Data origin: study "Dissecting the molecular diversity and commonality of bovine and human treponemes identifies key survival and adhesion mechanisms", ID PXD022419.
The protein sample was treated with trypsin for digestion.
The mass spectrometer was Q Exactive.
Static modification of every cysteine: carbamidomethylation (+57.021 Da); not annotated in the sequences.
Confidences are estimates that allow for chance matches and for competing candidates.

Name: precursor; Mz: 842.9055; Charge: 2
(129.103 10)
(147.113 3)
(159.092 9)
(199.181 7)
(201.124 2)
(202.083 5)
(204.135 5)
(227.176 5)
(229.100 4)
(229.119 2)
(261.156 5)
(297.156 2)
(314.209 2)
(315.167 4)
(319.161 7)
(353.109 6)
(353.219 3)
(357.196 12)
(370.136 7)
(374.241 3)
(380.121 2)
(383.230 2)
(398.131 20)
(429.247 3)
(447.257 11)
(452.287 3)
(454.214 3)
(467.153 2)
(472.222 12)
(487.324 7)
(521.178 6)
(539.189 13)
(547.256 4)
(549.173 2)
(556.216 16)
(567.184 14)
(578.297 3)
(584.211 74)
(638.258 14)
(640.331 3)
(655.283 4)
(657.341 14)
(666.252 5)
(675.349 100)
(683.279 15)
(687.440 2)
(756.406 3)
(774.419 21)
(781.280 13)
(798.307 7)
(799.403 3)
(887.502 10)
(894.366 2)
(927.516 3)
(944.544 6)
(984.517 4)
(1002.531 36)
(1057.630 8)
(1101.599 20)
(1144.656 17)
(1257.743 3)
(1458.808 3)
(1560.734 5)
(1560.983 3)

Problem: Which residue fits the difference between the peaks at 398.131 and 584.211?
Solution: Here the gap is 186.080, a match for tryptophan (W) with its residue mass of 186.079.

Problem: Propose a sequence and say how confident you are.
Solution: [Gln->pyro-Glu]-QGDNWVDIVPMKDGK
Assignment confidence: 0.99

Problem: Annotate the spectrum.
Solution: 675.349 -> y6, 584.211 -> b5, 1002.531 -> y9, 774.419 -> y7, 1101.599 -> y10, 398.131 -> b4, 556.216 -> a5, 683.279 -> b6, 657.341 -> y6-H2O, 567.184 -> b5-NH3, 781.280 -> b7-NH3, 472.222 -> internal PMKD, 357.196 -> internal PMK, 447.257 -> y4, 129.103 -> y1-H2O, 887.502 -> y8, 159.092 -> Imm-W, 319.161 -> y3, 370.136 -> a4, 798.307 -> b7, 204.135 -> y2, 666.252 -> b6-NH3, 229.100 -> internal PM, 984.517 -> y9-H2O, 655.283 -> a6, 578.297 -> y5, 756.406 -> y7-H2O, 429.247 -> y4-H2O, 147.113 -> y1, 380.121 -> b4-H2O, 201.124 -> internal DI-CO, 894.366 -> b8-NH3, 229.119 -> internal DI
Probable second peptide in the scan: LLSNLSIQETVLLNK (2+, m/z 843.00): 227.176 -> b2, 261.156 -> y2, 314.209 -> b3, 374.241 -> y3, 487.324 -> y4, 687.440 -> y6, 944.544 -> y8, 1057.630 -> y9, 1144.656 -> y10, 1257.743 -> y11